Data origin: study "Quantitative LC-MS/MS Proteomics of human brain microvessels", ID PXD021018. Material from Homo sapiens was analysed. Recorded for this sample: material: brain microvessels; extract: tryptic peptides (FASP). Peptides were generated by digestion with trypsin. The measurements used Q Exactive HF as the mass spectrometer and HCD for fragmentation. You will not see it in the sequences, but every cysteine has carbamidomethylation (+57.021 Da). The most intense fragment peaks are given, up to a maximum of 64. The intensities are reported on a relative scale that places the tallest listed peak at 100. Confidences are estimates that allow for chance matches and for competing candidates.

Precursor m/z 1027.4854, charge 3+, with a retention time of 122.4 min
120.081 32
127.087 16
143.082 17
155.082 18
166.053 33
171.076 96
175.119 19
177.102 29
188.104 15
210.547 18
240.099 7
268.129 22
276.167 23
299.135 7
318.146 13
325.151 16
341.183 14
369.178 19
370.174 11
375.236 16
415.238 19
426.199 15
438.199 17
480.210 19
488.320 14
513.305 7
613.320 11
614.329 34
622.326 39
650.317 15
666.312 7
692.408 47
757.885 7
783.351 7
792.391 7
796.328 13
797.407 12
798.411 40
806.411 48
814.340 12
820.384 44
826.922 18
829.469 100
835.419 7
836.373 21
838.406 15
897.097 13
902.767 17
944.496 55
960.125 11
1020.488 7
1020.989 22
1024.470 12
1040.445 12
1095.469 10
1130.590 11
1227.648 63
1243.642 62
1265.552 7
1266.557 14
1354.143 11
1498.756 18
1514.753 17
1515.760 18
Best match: no confident match
Precursor neutral mass: 3079.434 Da